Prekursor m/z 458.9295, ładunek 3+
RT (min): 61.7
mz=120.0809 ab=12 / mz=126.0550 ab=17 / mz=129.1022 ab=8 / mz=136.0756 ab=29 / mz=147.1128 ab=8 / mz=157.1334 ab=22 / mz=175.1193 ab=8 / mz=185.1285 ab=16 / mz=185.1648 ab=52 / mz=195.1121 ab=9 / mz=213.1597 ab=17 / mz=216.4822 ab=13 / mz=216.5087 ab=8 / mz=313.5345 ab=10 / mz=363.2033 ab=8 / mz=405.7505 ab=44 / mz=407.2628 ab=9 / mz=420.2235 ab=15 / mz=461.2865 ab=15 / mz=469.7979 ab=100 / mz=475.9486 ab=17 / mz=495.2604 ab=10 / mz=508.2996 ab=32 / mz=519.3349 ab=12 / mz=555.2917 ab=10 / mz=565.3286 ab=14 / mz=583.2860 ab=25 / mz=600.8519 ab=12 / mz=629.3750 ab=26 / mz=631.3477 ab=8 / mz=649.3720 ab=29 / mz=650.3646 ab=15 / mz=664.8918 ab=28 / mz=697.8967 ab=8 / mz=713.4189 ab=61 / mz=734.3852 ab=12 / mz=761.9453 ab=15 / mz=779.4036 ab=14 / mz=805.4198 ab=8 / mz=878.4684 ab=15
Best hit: IAALQVEFERAK
How sure: very high, 99%
Runners-up: nothing close
Modifications: none | Cleavages seen: 6 of 11 | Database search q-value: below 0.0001 | From protein: Peroxisomal targeting signal 1 receptor (Pex5, O09012) | Residues: 269-280 | Species: Mus musculus | Neutral mass: 1373.767 Da | Order not shown by the fragments: A3-Q5, F8-A11
Fragment annotation: 120.0809 immonium F, 129.1022 y1-H2O, 147.1128 y1, 157.1334 a2, 185.1285 b2, 495.2604 y8-NH3++, 631.3477 y11++, 650.3646 y5, 779.4036 y6, 878.4684 y7

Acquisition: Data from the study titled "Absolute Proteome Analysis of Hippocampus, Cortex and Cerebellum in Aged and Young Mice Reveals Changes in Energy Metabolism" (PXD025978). Sample organism: Mus musculus. Recorded for this sample: strain: C57BL/10J; extract: SDS lysate, MED FASP LysC and trypsin digest. Proteins were proteolysed with trypsin. The spectra come from Q Exactive HF, and fragmentation was by HCD.